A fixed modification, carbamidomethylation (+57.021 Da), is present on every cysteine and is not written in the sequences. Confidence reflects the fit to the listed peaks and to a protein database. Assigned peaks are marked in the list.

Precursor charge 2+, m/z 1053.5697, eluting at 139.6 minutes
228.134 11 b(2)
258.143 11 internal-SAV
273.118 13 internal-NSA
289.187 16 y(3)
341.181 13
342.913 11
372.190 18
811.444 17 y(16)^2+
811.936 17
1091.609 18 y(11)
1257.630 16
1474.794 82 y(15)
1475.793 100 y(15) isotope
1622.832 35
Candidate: LNSAVFPSAQGGPLEHVIAAK, 0.90
Theoretical neutral mass: 2105.1269 Da
Precursor error: -1.0 ppm
Explained intensity: 71%
Bonds covered: 5 of 20
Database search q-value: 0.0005
Protein match: Serine hydroxymethyltransferase 3 (glyA3, Q9HVI7)
Organism: Pseudomonas aeruginosa
Measured neutral mass: 2105.125 Da
Order not shown by the fragments: L1-N2, S3-V5, P7-Q10, G11-I18, A19-K21

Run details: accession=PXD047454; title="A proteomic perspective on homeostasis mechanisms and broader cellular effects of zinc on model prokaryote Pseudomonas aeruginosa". The sample is from Pseudomonas aeruginosa PAO1. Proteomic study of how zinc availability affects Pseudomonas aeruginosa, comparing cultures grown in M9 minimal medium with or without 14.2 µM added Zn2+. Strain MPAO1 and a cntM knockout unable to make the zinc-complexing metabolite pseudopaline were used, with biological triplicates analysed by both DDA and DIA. Recorded for this sample: material: cells; medium: M9 minimal medium; time: 16 h (mid-log phase). Enzyme: trypsin. Instrument | Q Exactive.